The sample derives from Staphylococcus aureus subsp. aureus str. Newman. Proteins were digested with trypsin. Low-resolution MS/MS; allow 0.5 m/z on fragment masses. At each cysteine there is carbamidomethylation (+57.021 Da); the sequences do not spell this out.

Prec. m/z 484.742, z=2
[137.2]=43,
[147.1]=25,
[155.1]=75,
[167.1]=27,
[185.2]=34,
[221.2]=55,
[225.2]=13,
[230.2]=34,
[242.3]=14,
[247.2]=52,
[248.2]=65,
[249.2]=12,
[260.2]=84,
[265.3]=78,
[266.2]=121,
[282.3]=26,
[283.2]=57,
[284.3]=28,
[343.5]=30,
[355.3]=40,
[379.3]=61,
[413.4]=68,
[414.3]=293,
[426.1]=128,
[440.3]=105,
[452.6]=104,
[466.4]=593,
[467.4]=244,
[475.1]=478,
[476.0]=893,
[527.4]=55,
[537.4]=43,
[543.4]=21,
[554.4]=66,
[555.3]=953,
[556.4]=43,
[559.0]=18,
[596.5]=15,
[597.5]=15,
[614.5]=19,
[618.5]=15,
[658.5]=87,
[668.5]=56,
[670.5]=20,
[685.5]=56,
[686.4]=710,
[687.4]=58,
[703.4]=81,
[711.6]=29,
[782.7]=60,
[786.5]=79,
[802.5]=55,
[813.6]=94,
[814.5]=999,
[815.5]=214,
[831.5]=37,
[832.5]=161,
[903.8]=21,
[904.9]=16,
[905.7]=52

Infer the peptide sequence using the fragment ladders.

The precursor appears at m/z 484.742 with charge 2+; its neutral mass is 967.469 Da.

Starting from water plus a proton (19.018), the y series reads from the C-terminus:
y ion 155.1: +136.1 = a gap, not read here
y ion 283.2: +128.1 = K/Q
y ion 414.3: +131.1 = M
y ion 543.4: +129.1 = E
y ion 802.5: +259.1 = possibly C(+57.02) + V, or K/Q + M
MH+ minus the last y ion: 166.0 = a gap, not read here

The b series is read from the N-terminus and starts from a proton (1.007):
b ion 355.3: +354.3 = a gap, not read here
b ion 426.1: +70.8 = A
b ion 555.3: +129.2 = E
b ion 686.4: +131.1 = M
b ion 814.5: +128.1 = K/Q
Whole peptide (MH+, less water) minus the last b ion: 136.0 = a gap, not read here

b 355.3 plus y 802.5 differs from the neutral mass plus two protons by 188.3 = possibly G + M, or S + T

So far the sequence reads <166.0><188.3>AEM(K/Q)<136.1>, with masses in place of the unread parts.

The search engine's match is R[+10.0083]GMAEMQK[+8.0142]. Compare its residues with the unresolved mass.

- R[+10.0083]: calculated 166.109, observed 166.0
- GM: calculated 188.062, observed 188.3
- K[+8.0142]: calculated 136.109, observed 136.1
The whole peptide comes to 967.470 Da, against 967.469 measured.

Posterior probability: 0.99
Fragment matches: 814.5 [b7] | 555.3 [b5] | 476.0 [precursor-H2O++] | 686.4 [b6] | 414.3 [y3] | 815.5 [b7 M+1] | 426.1 [b4] | 266.2 [y2-NH3] | 658.5 [a6] | 265.3 [y2-H2O] | 155.1 [y1] | 687.4 [b6 M+1] | 283.2 [y2] | 668.5 [b6-H2O] | 802.5 [y7] | 537.4 [b5-H2O] | 137.2 [y1-H2O] | 556.4 [b5 M+1] | 355.3 [b3] | 543.4 [y4]